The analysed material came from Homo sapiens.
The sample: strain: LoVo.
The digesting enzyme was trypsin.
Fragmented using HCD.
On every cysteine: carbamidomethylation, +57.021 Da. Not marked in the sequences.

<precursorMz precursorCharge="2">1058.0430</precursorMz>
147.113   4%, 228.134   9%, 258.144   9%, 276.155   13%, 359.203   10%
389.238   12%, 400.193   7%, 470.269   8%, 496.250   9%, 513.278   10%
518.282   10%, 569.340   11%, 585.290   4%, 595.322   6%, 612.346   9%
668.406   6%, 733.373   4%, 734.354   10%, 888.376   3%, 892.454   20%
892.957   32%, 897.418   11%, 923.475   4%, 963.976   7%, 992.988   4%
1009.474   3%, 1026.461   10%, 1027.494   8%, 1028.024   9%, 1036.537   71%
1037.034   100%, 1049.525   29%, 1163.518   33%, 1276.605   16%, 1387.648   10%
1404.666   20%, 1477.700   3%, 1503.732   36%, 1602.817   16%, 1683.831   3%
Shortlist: {"(+43.01)-INNKVVQLHEYSEELEK": "high"}
Formula: C92H147N25O32
Calculated mass: 2114.0644 Da
Intensity explained: 44%
Species: Homo sapiens
Neutral mass: 2114.071 Da
Matched peaks: y1 = 147.113, y2 = 276.155, y3 = 389.238, y4 = 518.282, y6 = 734.354, y7 = 897.418, y8 = 1026.461, y9 = 1163.518, y10 = 1276.605, y11 = 1404.666, y12 = 1503.732, b4 = 513.278, b5 = 612.346, y2-H2O = 258.144, y11-NH3 = 1387.648, b4-NH3 = 496.250, b5-NH3 = 595.322, prec-NH3^2 = 1049.525, internal VQ = 228.134